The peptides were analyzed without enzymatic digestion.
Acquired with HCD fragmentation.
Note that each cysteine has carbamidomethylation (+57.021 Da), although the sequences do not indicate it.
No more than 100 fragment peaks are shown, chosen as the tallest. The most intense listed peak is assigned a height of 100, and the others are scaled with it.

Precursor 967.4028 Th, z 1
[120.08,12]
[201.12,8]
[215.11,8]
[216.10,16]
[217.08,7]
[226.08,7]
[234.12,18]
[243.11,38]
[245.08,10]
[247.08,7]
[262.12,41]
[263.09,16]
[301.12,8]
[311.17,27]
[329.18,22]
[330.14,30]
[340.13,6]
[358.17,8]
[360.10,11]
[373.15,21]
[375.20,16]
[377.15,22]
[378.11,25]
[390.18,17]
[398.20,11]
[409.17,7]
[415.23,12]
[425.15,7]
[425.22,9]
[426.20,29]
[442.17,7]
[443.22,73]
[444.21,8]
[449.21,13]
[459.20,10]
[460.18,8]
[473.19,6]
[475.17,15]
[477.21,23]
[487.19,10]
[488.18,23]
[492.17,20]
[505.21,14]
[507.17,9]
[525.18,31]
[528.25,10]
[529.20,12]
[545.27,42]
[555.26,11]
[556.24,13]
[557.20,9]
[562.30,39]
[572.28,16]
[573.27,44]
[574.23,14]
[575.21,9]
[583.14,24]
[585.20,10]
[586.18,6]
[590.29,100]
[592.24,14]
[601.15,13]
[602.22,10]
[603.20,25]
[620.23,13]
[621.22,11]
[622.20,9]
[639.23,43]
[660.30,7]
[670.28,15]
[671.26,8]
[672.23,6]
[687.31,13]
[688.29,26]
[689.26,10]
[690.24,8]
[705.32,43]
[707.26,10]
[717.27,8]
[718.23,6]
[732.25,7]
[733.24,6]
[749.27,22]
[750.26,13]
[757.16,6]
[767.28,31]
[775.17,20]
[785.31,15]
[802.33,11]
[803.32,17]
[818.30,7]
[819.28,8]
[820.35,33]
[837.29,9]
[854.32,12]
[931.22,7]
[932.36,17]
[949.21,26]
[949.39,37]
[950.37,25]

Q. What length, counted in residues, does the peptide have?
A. 8 residues.

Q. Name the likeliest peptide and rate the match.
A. LSQNFDDE, probability 0.99

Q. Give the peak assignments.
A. b5 (590.29), b4 (443.22), b5-NH3 (573.27), b6 (705.32), y5 (639.23), int. NF (262.12), a5 (562.30), int. QN (243.11), p-H2O (949.39), b7 (820.35), y4 (525.18), y6 (767.28), int. SQN (330.14), b4-NH3 (426.20), b6-NH3 (688.29), y3 (378.11), p-NH3 (950.37), int. SQNF (477.21), y6-H2O (749.27), b3 (329.18), int. NFD (377.15), int. NFDD (492.17), int. NF-CO (234.12), b7-NH3 (803.32), int. QNF (390.18), y2 (263.09), b5-H2O (572.28), int. SQ (216.10), int. QNFD (505.21), y6-NH3 (750.26), b6-H2O (687.31), a4 (415.23), y7 (854.32), imm(F) (120.08), y5-H2O (621.22), y3-H2O (360.10), b7-H2O (802.33), y2-H2O (245.08), y7-NH3 (837.29), y5-NH3 (622.20), y4-H2O (507.17), b4-H2O (425.22), int. QN-CO (215.11), b2 (201.12)

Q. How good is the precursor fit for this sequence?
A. The expected m/z is 967.4003, making the error +2.6 ppm.

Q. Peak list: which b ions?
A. b2, b3, b4, b5, b6 and b7.

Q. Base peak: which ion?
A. The m/z 590.29 peak is b5, meaning the first 5 residues (LSQNF), charge 1+.